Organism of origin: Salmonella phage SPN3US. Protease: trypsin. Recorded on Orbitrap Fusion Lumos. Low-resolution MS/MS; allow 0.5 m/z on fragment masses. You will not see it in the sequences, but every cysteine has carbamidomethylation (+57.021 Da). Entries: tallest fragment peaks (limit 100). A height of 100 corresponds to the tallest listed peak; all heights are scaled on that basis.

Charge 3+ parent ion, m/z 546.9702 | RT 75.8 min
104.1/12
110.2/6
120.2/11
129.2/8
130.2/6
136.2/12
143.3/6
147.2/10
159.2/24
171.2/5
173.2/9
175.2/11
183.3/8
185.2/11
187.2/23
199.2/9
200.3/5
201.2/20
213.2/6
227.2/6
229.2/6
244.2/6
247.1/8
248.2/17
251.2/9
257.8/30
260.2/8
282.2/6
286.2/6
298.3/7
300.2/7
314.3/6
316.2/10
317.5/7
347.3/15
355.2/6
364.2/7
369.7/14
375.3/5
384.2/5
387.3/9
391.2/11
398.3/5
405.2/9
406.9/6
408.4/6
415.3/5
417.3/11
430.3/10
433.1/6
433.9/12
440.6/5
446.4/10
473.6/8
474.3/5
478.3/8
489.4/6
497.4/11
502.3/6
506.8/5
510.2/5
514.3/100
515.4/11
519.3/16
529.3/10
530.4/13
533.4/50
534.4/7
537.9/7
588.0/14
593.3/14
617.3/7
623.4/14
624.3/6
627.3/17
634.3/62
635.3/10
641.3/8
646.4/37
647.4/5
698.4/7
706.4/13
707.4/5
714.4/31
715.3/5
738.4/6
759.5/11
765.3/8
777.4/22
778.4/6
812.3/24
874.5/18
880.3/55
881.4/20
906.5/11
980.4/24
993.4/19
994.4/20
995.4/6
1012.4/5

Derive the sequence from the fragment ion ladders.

For the precursor at m/z 546.9702 in charge state 3+, the neutral mass is 1637.889 Da.

y ions, from the C-terminus, starting at water plus a proton (19.018):
y1 175.2: +156.2 = R
y3 417.3: +242.1 = a gap (could be E + L/I, or K/Q + N, in either order)
y4 514.3: +97.0 = P
y5 627.3: +113.0 = L/I
y6 714.4: +87.1 = S
MH+ exceeds the last y ion by 924.5, corresponding to an unread stretch

From the N-terminus, the b series, with one proton (1.007) as its origin:
b2 251.2: +250.2 = a gap (could be H + L/I, or S + Y, in either order)
b3 364.2: +113.0 = L/I
b4 478.3: +114.1 = N
b5 641.3: +163.0 = Y
b6 698.4: +57.1 = G
b7 812.3: +113.9 = N
b9 1012.4: +200.1 = a gap (could be A + E, or L/I + S, or T + V, in either order)

From b 812.3, y 714.4 and the neutral mass: 113.2 = L/I

Result: <gap 250.2>LNYGNLSLP<gap 242.1>R, incomplete where a mass is shown. Any L could be I.

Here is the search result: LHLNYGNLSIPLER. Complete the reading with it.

Gap 250.2 -> LH (250.143)
Gap 242.1 -> LE (242.127)
Whole peptide: calculated 1637.889 Da, measured 1637.889.

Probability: 0.99
Peak labels: 110.2 immonium H, 136.2 immonium Y, 175.2 y1, 251.2 b2, 257.8 y4^2+, 364.2 b3, 406.9 b7^2+, 417.3 y3, 478.3 b4, 506.8 b9^2+, 514.3 y4, 515.4 y4 13C, 623.4 b5-H2O, 627.3 y5, 641.3 b5, 698.4 b6, 714.4 y6, 715.3 y6 13C, 812.3 b7, 1012.4 b9